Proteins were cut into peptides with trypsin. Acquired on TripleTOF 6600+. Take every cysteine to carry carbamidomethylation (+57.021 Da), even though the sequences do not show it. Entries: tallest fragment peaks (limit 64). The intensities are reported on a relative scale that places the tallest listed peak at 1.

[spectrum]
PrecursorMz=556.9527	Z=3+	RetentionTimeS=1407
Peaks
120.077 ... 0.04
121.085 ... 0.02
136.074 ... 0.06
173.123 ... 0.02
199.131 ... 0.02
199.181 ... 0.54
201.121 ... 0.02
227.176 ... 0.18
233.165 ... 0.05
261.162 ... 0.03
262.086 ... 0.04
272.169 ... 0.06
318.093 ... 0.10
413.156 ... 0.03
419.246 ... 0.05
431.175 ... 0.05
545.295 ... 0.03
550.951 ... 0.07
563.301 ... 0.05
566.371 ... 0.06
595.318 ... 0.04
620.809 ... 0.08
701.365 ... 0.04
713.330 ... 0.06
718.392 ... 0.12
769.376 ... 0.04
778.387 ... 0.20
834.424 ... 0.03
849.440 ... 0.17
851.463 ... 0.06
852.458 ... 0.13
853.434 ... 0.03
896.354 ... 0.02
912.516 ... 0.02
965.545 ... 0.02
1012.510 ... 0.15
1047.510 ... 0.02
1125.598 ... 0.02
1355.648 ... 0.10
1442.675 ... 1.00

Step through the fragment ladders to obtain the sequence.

The precursor ion (m/z 556.9527, charge 3+) has a neutral mass of 1667.836 Da.

The y ladder begins at 19.018 (water plus a proton) and is read from the C-terminus:
y2 272.169: +253.151 = tentatively P + R, order unknown
y3 419.246: +147.077 = F
y? 718.392: +299.146 = tentatively L/I + W, order unknown
y? 849.440: +131.048 = M
y? 1012.510: +163.070 = Y
y? 1125.598: +113.088 = L/I
y? 1355.648: +230.050 = a mass that would fit D + D
y? 1442.675: +87.027 = S
Spacing between the final y ion and MH+: 226.17 = a mass that would fit L/I + L/I

Reading, N- to C-terminus: {226.17}S{230.050}LYM{299.146}F{253.151} (unresolved stretches are given as masses). Each L may be isoleucine.

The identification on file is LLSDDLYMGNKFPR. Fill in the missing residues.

226.17 Da is LL, whose residues add up to 226.168.
230.050 Da is DD, whose residues add up to 230.054.
299.146 Da is GNK, whose residues add up to 299.159.
253.151 Da is PR, whose residues add up to 253.154.
Peptide mass: 1667.834 Da (calculated).

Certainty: 99%
Labelled peaks:
y12: 1442.675
a2: 199.181
y13++: 778.387
b2: 227.176
y7: 849.440
y8: 1012.510
y6: 718.392
internal SDD: 318.093
y11: 1355.648
y10++: 620.809
precursor-H2O+++: 550.951
Y immonium: 136.074
y2: 272.169
y12-NH3++: 713.330
y3: 419.246
y9++: 563.301
y6-NH3: 701.365
y13-H2O++: 769.376
y9: 1125.598